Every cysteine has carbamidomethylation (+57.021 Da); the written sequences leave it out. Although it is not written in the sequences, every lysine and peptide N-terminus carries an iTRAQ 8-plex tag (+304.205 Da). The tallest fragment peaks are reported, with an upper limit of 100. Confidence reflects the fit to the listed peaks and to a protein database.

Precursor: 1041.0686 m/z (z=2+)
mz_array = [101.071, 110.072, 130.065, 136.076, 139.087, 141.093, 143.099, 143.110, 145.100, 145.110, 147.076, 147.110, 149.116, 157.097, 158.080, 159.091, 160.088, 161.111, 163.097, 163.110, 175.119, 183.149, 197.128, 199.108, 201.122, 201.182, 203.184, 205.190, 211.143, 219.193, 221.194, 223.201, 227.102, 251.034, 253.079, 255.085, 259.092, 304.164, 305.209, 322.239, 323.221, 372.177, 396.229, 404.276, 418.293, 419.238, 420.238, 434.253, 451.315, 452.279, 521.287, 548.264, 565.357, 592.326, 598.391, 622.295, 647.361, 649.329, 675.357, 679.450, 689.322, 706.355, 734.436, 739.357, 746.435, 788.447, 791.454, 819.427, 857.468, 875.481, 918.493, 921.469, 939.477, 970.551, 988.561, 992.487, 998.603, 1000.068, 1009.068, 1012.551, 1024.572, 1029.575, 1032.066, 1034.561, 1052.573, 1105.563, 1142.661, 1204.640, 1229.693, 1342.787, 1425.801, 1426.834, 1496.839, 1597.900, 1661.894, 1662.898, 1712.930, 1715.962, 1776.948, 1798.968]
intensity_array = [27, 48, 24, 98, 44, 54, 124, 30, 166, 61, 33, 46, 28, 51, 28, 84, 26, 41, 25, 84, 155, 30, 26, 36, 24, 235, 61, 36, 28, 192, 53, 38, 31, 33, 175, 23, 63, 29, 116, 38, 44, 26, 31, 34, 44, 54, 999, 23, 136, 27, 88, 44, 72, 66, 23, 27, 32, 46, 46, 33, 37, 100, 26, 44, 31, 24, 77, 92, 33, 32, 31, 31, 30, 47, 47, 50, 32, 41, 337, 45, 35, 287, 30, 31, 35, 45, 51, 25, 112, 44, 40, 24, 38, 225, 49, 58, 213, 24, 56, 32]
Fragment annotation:
y1	175.119
y2	304.164
b1	420.238
b2	521.287
b3	592.326
y5	649.329
y6-NH3	689.322
y6	706.355
b4	739.357
b5-CH4SO	788.447
y7	819.427
b6-CH4SO	875.481
b6-H2O	921.469
b6	939.477
b7-CH4SO	988.561
prec-CH4SO 2+	1009.068
y9-NH3	1012.551
a7	1024.572
y9	1029.575
prec-H2O 2+	1032.066
b7-H2O	1034.561
b7	1052.573
y10	1142.661
y11	1229.693
y12	1342.787
y15-CH4SO	1597.900
y15	1661.894
y15 13C	1662.898
Best hit: N[Deamidated]TAM[Oxidation]ISIPLLGPTFER (prob. 99%)
Elemental formula: C86[13C]7H153N22[15N]O28S; Monoisotopic mass: 2080.1181 Da; Mass error: +2.2 ppm; Intensity explained: 45%; Cleavages seen: 12 of 15; Precursor neutral mass: 2080.123 Da; Residues the ladder does not order: P8-L9, P12-F14

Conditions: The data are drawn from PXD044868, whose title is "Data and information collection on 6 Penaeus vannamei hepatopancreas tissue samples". Sample origin: Penaeus vannamei. Cleavage enzyme: trypsin. The data come from Q Exactive HF.